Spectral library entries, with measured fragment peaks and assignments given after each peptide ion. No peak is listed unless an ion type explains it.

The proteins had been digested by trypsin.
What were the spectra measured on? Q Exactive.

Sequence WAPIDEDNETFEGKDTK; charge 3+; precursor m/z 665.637
```text
159.090	720 = imm W
230.128	993 = a2
230.148	128 = y2-H2O
248.159	999 = y2
258.122	574 = b2
326.169	454 = int. PID
363.183	219 = y3
455.211	111 = int. PIDE
548.300	573 = y5
570.238	334 = int. PIDED
579.929	199 = y15^3
677.344	437 = y6
764.324	312 = y13^2
820.864	103 = y14^2
824.413	620 = y7
869.394	490 = y15^2
925.459	441 = y8
1054.502	106 = y9
1168.542	122 = y10
1283.570	203 = y11
```
Probability correct: 0.99

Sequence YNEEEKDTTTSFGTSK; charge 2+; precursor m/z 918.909
```text
234.145	402 = y2
278.113	910 = b2
335.191	359 = y3
374.204	260 = y4-H2O
392.217	719 = y4
407.155	458 = b3
539.286	387 = y5
626.321	863 = y6
727.357	309 = y7
910.400	318 = parent-NH3^2
929.463	341 = y9
1044.488	999 = y10
1301.624	507 = y12
```
Probability correct: 0.99